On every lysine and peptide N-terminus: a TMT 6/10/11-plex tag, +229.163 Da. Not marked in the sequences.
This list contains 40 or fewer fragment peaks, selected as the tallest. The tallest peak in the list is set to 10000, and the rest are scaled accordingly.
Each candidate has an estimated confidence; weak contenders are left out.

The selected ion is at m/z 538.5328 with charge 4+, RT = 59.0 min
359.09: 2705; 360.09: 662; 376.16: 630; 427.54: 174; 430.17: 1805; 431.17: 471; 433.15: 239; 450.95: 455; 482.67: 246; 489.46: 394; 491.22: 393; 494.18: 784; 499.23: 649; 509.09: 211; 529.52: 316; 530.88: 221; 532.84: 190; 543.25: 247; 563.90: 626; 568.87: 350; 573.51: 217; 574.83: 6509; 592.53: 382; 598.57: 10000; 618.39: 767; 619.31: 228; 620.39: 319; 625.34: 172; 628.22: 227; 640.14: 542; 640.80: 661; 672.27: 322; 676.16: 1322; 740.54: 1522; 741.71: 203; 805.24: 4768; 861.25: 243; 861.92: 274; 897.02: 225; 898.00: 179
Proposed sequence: ADEHILELEAEELAPSR (90%)
PTMs: only the fixed ones
Chemical formula: C90[13C]4H152N23[15N]O33
Error: -1.7 ppm
Intensity explained: 34%
Bonds covered: 5 of 16
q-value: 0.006
Species: Homo sapiens
Neutral mass: 2150.102 Da
Fragment matches: y(3) = 359.09, y(3) isotope = 360.09, y(4) = 430.17, y(4) isotope = 431.17, y(5) = 543.25, y(6) = 672.27, b(10)²⁺ = 676.16, b(11)²⁺ = 740.54, b(12)²⁺ = 805.24, b(14)²⁺ = 897.02

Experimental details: The material is from Homo sapiens. The sample: material: nuclear lysate; extract: streptavidin enrichment of biotin-tagged chromatin proteins. Proteins were cut into peptides with trypsin. The instrument in this experiment was LTQ Orbitrap; ions were fragmented by CID. Fragments were measured at unit resolution, so match them within 0.5 m/z.